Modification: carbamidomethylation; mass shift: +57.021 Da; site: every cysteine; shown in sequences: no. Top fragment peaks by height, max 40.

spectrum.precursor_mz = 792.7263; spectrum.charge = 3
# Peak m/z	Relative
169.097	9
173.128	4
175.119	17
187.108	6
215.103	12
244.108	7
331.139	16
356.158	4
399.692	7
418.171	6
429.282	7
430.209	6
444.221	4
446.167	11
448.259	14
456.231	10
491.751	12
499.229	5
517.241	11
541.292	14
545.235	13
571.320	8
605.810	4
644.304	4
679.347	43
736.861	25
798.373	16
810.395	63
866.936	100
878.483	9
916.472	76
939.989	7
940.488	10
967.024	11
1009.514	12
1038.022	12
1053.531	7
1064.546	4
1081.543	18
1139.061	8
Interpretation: VDSGWVLFDFEGEPARPVAER [high]
Mods: none
Molecular formula: C108H158N28O33
Theoretical neutral mass: 2375.1546 Da
Mass error: +1.0 ppm
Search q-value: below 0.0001
Protein match: Maltokinase (FRAAL5901, Q0RDE3)
Location: 327-347
Organism: Frankia alni
Observed mass: 2375.157 Da
Fragment ions: 169.097 PA internal, 175.119 y1, 187.108 a2, 215.103 b2, 244.108 GW internal, 331.139 SGW internal, 430.209 SGWV internal, 446.167 DSGW internal, 448.259 y8^2, 517.241 a5, 541.292 y10^2, 545.235 b5, 571.320 y5, 605.810 y11^2, 644.304 b6, 679.347 y12^2, 736.861 y13^2, 810.395 y14^2, 866.936 y15^2, 878.483 y8-NH3, 916.472 y16^2, 1009.514 y17^2, 1038.022 y18^2, 1064.546 y10-NH3, 1081.543 y19^2, 1139.061 y20^2

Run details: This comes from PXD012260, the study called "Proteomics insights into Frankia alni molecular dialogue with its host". Species of origin: Frankia alni ACN14a. Conditions of this sample: strain: ACN14a. The digest was prepared with trypsin. The instrument used was Q Exactive.